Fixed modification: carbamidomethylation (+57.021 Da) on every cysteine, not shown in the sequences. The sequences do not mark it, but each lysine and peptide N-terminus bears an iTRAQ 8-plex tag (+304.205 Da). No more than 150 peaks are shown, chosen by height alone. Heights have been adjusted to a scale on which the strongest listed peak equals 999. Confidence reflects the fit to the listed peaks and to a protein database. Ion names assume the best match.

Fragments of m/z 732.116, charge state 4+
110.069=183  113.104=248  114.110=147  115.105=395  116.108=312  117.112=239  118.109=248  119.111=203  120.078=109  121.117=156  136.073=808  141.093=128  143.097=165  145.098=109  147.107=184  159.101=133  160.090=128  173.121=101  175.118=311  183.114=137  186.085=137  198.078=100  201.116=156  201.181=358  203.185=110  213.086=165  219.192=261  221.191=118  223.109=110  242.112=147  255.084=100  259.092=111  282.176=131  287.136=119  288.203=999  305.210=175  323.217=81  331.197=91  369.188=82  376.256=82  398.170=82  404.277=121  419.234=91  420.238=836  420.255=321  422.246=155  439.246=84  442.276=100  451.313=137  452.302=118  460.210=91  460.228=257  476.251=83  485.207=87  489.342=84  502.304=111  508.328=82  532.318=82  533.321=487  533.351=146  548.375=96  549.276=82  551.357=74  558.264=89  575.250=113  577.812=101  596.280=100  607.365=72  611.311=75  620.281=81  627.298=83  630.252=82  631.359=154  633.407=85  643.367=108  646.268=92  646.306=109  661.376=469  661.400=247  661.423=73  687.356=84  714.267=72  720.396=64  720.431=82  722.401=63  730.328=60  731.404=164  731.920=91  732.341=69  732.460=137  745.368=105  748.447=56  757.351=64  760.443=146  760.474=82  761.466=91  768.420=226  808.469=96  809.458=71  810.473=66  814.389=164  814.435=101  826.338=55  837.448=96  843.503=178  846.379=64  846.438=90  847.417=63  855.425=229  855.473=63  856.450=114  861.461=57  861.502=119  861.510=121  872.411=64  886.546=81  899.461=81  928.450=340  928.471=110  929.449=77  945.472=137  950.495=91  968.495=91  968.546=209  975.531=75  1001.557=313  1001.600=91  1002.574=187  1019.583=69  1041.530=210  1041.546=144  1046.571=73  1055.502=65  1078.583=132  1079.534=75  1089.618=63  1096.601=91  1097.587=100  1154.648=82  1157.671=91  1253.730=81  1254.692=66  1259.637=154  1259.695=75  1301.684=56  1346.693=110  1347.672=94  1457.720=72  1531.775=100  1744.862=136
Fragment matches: y1 175.12 | y2 288.20 | y4 502.30 | y7 855.43 | y10 1259.64 | y11 1346.69 | y13 1531.78 | y15^2 872.41 | b1 420.24 | b2 533.32 | b3 661.38 | b4 760.44 | b5 861.50 | b7 1019.58 | y8-H2O 950.50 | y8-NH3^2 476.25 | y9-H2O 1078.58 | y9-NH3 1079.53 | y12-NH3 1457.72 | b3-H2O 643.37 | b5-H2O 843.50 | b7-H2O 1001.56 | a4 732.46 | int PDGQ 398.17 | imm H 110.07 | imm Y 136.07 | cleaved tag 305.21 | reporter 113.10 | reporter 114.11 | reporter 115.11 | reporter 116.11 | reporter 117.11 | reporter 118.11 | reporter 119.11 | reporter 121.12
Candidate: N[Deamidated]LQVTASYPDGQSYQLSHEVDLR
Est. probability: 99%
Mods: deamidation on N1 | Calculated mass: 2924.4459 Da | Share of listed intensity explained: 40% | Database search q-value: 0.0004 | Protein's organism: Arachis hypogaea | Residues whose order the peaks leave open: A6-S7, P9-D10, G11-Q12, Y14-L16, S17-E19, V20-D21

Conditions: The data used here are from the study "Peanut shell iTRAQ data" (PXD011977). Species: Arachis hypogaea. Sample conditions: run type: fraction series; material: shell; extract: high-pH reversed-phase peptide fraction; itraq channels: mixed treatment conditions. For digestion, trypsin was used. Mass spectrometer used: TripleTOF 5600.